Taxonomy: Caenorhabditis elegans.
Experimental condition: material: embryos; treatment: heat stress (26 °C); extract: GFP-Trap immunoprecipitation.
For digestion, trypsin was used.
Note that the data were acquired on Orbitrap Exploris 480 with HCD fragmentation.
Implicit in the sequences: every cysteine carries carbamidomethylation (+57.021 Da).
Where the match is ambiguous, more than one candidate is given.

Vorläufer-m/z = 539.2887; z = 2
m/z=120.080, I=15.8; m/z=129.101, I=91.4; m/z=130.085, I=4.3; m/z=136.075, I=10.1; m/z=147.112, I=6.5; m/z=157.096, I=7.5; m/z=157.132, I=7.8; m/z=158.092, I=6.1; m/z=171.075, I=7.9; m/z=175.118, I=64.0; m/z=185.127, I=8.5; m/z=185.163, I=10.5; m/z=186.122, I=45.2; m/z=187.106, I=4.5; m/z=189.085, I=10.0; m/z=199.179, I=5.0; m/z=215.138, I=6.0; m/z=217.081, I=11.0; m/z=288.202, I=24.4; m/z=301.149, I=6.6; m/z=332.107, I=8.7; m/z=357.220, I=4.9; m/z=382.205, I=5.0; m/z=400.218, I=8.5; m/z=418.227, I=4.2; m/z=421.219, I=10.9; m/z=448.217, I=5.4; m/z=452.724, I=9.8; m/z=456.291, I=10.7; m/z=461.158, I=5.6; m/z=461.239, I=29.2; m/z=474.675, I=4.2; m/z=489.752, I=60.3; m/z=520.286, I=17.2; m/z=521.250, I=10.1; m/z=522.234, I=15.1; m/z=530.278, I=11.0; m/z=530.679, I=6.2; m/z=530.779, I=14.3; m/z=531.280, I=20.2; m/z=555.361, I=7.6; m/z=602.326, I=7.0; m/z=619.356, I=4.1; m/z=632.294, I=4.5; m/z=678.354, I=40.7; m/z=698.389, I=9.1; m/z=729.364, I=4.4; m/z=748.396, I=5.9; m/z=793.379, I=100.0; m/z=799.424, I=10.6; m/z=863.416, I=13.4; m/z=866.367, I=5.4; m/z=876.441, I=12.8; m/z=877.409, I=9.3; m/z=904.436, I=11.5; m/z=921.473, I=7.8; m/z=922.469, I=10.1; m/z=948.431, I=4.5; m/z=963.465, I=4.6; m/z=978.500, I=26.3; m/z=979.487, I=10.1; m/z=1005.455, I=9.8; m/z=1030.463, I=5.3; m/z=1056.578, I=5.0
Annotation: y1 175.118; y2 288.202; y4 531.280; y5 678.354; y6 793.379; y7 921.473; y7^2+ 461.239; y8 978.500; y8^2+ 489.752; b2 157.096; b4 400.218; y1-NH3 158.092; y7-NH3 904.436; y7-NH3^2+ 452.724; b4-H2O 382.205; a2 129.101; prec-H2O^2+ 530.278; int GK 186.122; int GKD 301.149; int GKDF 448.217; immonium F 120.080; prec-H2O^2+ isotope 530.779
Candidate: VGKDFNEIR
Posterior probability: 99%
Mods: none | Formula: C47H76N14O15 | Monoisotopic mass: 1076.5615 Da | Error: +1.3 ppm | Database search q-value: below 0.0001 | Protein's organism: Caenorhabditis elegans | Residues whose order the peaks leave open: N6-E7